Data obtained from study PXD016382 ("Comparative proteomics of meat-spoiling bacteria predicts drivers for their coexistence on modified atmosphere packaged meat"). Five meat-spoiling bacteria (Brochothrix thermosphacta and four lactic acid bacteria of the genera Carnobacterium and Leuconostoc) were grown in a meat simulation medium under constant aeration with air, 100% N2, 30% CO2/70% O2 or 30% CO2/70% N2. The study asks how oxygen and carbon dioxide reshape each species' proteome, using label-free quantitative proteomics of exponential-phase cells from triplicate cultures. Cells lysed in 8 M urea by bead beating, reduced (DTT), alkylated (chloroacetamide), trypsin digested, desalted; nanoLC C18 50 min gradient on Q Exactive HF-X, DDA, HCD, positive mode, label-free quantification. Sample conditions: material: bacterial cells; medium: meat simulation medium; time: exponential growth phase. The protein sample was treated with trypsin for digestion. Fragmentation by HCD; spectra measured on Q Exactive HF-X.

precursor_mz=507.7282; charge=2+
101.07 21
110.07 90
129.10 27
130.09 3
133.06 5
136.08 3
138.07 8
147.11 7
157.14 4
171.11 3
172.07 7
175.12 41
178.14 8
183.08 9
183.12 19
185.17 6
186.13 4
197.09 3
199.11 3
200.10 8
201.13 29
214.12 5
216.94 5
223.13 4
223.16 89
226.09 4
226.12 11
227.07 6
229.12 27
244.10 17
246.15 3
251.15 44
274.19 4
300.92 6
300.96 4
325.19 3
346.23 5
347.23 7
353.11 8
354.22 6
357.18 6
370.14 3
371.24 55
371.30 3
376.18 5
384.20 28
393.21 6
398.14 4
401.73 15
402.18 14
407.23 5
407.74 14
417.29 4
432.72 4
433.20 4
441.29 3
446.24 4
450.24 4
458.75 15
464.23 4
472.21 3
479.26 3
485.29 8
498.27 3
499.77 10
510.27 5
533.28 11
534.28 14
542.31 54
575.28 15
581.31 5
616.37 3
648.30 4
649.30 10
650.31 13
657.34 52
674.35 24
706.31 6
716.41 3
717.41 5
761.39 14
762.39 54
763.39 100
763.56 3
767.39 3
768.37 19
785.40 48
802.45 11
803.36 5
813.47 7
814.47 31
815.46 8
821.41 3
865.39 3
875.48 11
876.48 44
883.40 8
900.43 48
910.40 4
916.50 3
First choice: NGDM(ox)ATFSR
ID confidence: 50%
Could also be: something unlisted (confidence 50%)
Observed mass: 1013.442 Da
Fragment assignments:
175.12: y1
172.07: b2
510.27: y4
581.31: y5